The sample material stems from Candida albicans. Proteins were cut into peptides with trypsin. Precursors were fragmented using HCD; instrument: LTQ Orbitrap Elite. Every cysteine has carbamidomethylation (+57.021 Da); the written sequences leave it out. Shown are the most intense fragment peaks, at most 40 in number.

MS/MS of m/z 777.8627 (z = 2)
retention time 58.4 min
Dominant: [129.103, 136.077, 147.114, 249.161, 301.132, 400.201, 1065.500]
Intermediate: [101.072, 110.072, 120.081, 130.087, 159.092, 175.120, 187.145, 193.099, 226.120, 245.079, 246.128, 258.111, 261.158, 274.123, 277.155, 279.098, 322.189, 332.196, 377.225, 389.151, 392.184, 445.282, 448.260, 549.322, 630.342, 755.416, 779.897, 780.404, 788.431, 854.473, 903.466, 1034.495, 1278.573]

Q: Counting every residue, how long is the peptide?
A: 13 residues.

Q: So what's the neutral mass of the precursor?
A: Take the m/z, subtract 1.00728, multiply what remains by 2, and you get 1553.711 Da.

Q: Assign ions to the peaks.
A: 147.114 (y1 +K), 261.158 (y2 +N), 332.196 (y3 +A), 445.282 (y4 +L), 788.431 (y7 +NTQ), 903.466 (y8 +D), 1034.495 (y9 +M), 1278.573 (y11 +DE), 277.155 (b2 +IY), 392.184 (b3 +D), 129.103 (y1-H2O), 130.087 (y1-NH3), 249.161 (a2), 245.079 (int. DE), 279.098 (int. YD), 101.072 (imm(Q)), 136.077 (imm(Y))

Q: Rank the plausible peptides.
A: IYDEMDNTQLANK
How sure: confident
Alternatives: none close